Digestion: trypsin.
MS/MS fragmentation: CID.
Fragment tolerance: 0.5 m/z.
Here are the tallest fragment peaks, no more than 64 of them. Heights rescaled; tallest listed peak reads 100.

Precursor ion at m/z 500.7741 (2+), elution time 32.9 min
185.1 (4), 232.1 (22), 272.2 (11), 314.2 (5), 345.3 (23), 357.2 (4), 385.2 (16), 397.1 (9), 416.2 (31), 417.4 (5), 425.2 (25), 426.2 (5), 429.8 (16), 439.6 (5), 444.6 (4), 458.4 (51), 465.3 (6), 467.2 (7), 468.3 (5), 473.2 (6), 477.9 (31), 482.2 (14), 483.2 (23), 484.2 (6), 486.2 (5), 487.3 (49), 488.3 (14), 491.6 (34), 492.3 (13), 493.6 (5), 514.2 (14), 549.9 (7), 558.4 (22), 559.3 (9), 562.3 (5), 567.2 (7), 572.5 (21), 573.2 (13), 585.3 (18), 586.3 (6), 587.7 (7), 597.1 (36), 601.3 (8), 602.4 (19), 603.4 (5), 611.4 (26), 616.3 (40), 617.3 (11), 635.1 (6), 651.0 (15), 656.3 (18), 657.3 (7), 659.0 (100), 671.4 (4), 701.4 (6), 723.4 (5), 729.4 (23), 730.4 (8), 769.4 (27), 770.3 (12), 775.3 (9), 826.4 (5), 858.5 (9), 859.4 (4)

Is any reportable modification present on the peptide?
The answer is no.

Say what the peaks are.
232.1 is y2 +GR; 345.3 is y3 +L; 416.2 is y4 +A; 487.3 is y5 +A; 616.3 is y6 +E; 729.4 is y7 +L; 858.5 is y8 +E; 429.8 is y8(2+); 465.3 is y9(2+) +A; 272.2 is b3 +AAE; 385.2 is b4 +L; 514.2 is b5 +E; 585.3 is b6 +A; 656.3 is b7 +A; 769.4 is b8 +L; 826.4 is b9 +G; 567.2 is b6-H2O; 357.2 is a4; 486.2 is a5; 491.6 is prec-H2O(2+); 417.4 is y4 isotope; 488.3 is y5 isotope; 586.3 is b6 isotope; 617.3 is y6 isotope; 657.3 is b7 isotope; 730.4 is y7 isotope; 770.3 is b8 isotope; 859.4 is y8 isotope

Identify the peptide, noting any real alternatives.
AAELEAALGR
Conf.: confident

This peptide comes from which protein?
Uncharacterized protein (CHLRE_07g336750v5, A0A2K3DKA0), residues 1768 to 1777.